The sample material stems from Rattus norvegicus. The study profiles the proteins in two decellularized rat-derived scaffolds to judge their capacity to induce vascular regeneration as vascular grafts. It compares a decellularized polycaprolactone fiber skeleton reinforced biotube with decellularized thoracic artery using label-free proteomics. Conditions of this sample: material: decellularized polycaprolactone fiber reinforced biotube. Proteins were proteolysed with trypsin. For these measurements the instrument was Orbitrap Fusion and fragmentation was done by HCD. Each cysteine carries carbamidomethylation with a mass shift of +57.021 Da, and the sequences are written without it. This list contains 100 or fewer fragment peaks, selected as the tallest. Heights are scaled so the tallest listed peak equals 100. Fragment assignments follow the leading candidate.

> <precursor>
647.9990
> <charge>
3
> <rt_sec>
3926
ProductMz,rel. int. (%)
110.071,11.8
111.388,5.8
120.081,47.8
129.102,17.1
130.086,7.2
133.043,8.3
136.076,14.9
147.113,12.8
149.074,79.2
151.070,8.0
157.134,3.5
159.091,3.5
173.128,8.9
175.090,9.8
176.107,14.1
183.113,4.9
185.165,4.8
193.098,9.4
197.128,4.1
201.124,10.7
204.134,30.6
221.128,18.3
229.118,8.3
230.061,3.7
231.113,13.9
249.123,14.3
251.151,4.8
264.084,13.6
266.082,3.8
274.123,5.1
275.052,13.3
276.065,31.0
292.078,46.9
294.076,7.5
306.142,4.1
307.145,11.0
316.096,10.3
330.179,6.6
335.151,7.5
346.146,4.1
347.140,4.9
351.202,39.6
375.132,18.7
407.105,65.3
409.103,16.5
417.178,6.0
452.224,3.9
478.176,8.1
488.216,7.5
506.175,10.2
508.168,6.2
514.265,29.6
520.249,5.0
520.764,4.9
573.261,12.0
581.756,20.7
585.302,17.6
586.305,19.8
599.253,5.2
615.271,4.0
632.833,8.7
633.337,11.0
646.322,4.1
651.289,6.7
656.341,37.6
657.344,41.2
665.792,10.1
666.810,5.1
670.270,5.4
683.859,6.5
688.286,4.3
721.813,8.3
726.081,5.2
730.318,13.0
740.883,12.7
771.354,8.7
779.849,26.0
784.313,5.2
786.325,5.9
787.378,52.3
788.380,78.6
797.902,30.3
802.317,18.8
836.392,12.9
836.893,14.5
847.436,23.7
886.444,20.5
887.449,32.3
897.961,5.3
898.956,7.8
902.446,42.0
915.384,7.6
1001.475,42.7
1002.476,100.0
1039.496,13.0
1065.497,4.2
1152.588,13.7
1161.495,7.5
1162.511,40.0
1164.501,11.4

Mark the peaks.
335.151 = y2; 902.446 = y7; 1039.496 = y8; 520.249 = y8 2+; 1152.588 = y9; 633.337 = y10 2+; 683.859 = y11 2+; 740.883 = y12 2+; 797.902 = y13 2+; 847.436 = y14 2+; 897.961 = y15 2+; 249.123 = b2; 787.378 = y6-H2O; 231.113 = b2-H2O; 330.179 = b3-H2O; 221.128 = a2; 110.071 = imm H; 120.081 = imm F; 133.043 = imm C(cam)

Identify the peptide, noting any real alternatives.
* FTVNNTILHPEIVECR [99%]

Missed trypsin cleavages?
No missed cleavages.